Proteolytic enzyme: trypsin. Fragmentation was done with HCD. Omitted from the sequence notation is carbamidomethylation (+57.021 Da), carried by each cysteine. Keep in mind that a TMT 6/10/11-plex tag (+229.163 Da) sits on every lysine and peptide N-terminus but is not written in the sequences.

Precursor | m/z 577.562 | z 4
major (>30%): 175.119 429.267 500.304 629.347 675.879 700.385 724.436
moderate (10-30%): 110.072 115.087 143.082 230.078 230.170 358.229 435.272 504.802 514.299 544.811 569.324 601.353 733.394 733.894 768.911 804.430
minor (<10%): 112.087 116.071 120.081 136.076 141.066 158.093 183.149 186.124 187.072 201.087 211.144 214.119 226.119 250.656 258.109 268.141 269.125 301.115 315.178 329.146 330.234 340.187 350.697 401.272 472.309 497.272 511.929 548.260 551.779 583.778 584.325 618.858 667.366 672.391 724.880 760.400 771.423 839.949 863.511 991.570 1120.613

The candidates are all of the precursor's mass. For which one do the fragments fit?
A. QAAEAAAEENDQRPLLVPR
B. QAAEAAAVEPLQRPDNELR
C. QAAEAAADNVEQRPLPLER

C

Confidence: 0.99
Fragment annotation: [(112.087, "immonium R-NH3"), (115.087, "internal AA-CO"), (143.082, "internal AA"), (158.093, "y1-NH3"), (175.119, "y1"), (183.149, "internal PL-CO"), (186.124, "internal NV-CO"), (187.072, "internal AD"), (201.087, "internal AE"), (211.144, "internal PL"), (214.119, "internal NV"), (230.078, "internal DN"), (230.170, "whole tag"), (258.109, "internal EQ"), (301.115, "internal ADN"), (329.146, "internal DNV"), (330.234, "a1"), (340.187, "internal PLE"), (358.229, "b1"), (401.272, "a2"), (429.267, "b2"), (472.309, "a3"), (497.272, "y4-NH3"), (500.304, "b3"), (504.802, "y8++"), (514.299, "y4"), (569.324, "y9++"), (601.353, "a4"), (618.858, "y10++"), (629.347, "b4"), (667.366, "y11-NH3++"), (672.391, "a5"), (675.879, "y11++"), (700.385, "b5"), (724.436, "y6"), (724.880, "y12-NH3++"), (733.394, "y12++"), (733.894, "y12++ iso1"), (760.400, "y13-NH3++"), (768.911, "y13++"), (771.423, "b6"), (804.430, "y14++"), (839.949, "y15++"), (863.511, "y7-NH3"), (991.570, "y8-NH3"), (1120.613, "y9-NH3")]